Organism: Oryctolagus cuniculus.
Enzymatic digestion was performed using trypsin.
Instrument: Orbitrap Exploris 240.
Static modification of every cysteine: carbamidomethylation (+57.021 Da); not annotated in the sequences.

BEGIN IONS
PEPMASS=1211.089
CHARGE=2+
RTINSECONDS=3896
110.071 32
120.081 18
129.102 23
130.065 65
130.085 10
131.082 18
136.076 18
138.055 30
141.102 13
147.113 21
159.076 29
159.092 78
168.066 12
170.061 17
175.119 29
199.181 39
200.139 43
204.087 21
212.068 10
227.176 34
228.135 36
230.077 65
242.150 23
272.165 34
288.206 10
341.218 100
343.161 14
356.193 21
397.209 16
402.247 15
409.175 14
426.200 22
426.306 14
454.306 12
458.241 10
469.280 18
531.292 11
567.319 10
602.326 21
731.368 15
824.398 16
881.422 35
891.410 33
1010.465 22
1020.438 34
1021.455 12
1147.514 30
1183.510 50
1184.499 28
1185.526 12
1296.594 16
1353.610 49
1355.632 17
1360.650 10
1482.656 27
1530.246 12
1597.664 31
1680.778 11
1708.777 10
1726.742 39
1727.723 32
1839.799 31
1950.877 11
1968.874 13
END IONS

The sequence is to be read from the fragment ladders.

Taking the precursor at m/z 1211.089 with its charge of 2+, we get a neutral mass of 2420.163 Da.

y series, read from the C-terminus, starting from water plus a proton (19.018):
y1 175.119: +156.101 = R
y2 288.206: +113.087 = L/I
y3 402.247: +114.041 = N
y4 531.292: +129.045 = E
y5 602.326: +71.034 = A
y6 731.368: +129.042 = E
y7 891.410: +160.042 = C(+57.02)
y8 1020.438: +129.028 = E
y9 1183.510: +163.072 = Y
y10 1296.594: +113.084 = L/I
y11 1353.610: +57.016 = G
y12 1482.656: +129.046 = E
y13 1597.664: +115.008 = D
y15 1839.799: +242.135 = perhaps E + L/I, or K + N (order unknown)
Between the last y ion and the whole peptide (MH+): 581.37 = a stretch that the mass alone does not identify

With a proton (1.007) as the starting point, the b ladder from the N-terminus reads:
b2 227.176: +226.169 = perhaps L/I + L/I
b3 341.218: +114.042 = N
b4 454.306: +113.088 = L/I

Joining the ladders at b 454.306 and y 1839.799: 128.07 = Q

These steps get as far as {226.169}NLQ{242.135}DEGLYECEAENLR, leaving the gaps open. L stands for leucine or isoleucine, which have the same mass.

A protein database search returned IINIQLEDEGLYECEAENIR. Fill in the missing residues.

226.169 = II (calculated 226.168)
242.135 = LE (calculated 242.127)
The peptide's calculated mass is 2420.153 Da.

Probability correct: 0.99
Fragment assignments: 136.076 Y immonium | 175.119 y1 | 199.181 a2 | 227.176 b2 | 288.206 y2 | 341.218 b3 | 356.193 NIQ internal | 402.247 y3 | 426.306 a4 | 454.306 b4 | 469.280 INIQ internal | 531.292 y4 | 602.326 y5 | 731.368 y6 | 891.410 y7 | 1020.438 y8 | 1183.510 y9 | 1296.594 y10 | 1353.610 y11 | 1482.656 y12 | 1597.664 y13 | 1726.742 y14 | 1839.799 y15 | 1950.877 y16-NH3